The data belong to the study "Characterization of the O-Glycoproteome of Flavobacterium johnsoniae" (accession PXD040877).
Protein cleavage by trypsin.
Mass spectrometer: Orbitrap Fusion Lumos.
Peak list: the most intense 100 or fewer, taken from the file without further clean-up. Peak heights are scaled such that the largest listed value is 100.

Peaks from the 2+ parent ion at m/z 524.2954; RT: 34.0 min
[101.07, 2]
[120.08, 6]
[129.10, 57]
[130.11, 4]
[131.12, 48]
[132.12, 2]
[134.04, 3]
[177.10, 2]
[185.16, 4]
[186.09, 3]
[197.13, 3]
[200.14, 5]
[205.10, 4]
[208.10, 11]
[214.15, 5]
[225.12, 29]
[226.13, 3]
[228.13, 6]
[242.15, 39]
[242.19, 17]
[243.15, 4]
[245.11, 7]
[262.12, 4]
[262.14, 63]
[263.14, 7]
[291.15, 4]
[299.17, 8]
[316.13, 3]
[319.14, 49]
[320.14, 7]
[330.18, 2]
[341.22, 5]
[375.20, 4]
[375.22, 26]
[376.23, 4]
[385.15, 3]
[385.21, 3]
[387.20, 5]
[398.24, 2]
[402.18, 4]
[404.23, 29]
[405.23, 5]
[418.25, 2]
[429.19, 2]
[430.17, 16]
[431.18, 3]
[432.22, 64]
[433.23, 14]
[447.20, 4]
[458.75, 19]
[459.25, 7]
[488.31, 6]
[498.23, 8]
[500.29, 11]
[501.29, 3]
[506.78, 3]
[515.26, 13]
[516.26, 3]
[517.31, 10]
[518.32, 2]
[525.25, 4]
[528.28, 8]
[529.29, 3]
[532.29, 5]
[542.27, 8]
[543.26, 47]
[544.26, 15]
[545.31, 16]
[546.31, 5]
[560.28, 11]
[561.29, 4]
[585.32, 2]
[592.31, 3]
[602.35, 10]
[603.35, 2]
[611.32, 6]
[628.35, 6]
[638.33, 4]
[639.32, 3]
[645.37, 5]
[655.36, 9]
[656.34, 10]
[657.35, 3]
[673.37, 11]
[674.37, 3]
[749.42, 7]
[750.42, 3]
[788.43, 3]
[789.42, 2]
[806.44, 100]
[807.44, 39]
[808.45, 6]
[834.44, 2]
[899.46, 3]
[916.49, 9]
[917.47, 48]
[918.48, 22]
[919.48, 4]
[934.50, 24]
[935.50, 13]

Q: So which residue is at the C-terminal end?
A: Aspartate, symbol D.

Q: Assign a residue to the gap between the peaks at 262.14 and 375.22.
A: A difference of 113.08 is observed; it matches leucine or isoleucine (L/I), residue mass 113.08.

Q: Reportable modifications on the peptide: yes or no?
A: No.

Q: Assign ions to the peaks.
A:
mz,ion
134.04,y1
262.14,y2
375.22,y3
488.31,y4
602.35,y5
749.42,y6
806.44,y7
934.50,y8
242.15,b2
299.17,b3
560.28,b5
673.37,b6
245.11,y2-NH3
585.32,y5-NH3
788.43,y7-H2O
789.42,y7-NH3
916.49,y8-H2O
917.47,y8-NH3
458.75,y8-H2O²⁺
225.12,b2-NH3
542.27,b5-H2O
543.26,b5-NH3
655.36,b6-H2O
656.34,b6-NH3
214.15,a2
532.29,a5
645.37,a6
177.10,internal-GF-CO
186.09,internal-QG
200.14,internal-NI-CO
205.10,internal-GF
228.13,internal-NI
242.19,internal-IK
262.12,internal-FN
319.14,internal-GFN
341.22,internal-NII
375.20,internal-FNI
432.22,internal-GFNI
447.20,internal-QGFN
101.07,immonium Q
120.08,immonium F
226.13,b2-NH3 13C
243.15,b2 13C
263.14,y2 13C
320.14,internal-GFN 13C
376.23,y3 13C
433.23,internal-GFNI 13C
459.25,y8-H2O²⁺ 13C
544.26,b5-NH3 13C
561.29,b5 13C
603.35,y5 13C
657.35,b6-NH3 13C
674.37,b6 13C
750.42,y6 13C
807.44,y7 13C
808.45,y7 13C2
918.48,y8-NH3 13C
919.48,y8-NH3 13C2
935.50,y8 13C

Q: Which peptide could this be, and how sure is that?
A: IQGFNIIKD
Confidence: near certain, 99%
Other possibilities: nothing close

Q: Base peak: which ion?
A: m/z 806.44: y7, the last 7 residues (GFNIIKD), charge 1+.

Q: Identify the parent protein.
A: Hypothetical lipoprotein (Fjoh_3314, A5FEP1), residues 413 to 421.

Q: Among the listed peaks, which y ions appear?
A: y1, y2, y3, y4, y5, y6, y7 and y8.

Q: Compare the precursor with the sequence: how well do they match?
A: The m/z calculates to 524.2953, so the error is +0.2 ppm.